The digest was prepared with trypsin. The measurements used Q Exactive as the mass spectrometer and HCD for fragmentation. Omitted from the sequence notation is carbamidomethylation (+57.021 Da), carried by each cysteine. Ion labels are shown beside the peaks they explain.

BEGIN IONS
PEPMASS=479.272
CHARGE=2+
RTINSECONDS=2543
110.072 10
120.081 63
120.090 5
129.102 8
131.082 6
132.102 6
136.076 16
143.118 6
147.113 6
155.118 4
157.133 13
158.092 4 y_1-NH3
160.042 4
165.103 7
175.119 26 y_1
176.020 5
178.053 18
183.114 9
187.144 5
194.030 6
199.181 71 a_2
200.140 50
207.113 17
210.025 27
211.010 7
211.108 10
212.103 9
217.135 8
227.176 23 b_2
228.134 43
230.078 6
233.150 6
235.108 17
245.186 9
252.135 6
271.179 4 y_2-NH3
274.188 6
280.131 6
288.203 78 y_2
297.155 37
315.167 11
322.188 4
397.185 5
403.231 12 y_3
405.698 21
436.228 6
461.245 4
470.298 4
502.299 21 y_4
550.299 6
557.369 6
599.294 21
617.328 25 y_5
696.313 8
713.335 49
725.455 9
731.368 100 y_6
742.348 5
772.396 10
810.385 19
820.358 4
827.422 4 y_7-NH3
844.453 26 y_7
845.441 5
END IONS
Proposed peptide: LLNDVDLR (99%)
Modified residues: none; Cleavages seen: 7 of 7; Residues whose order the peaks leave open: none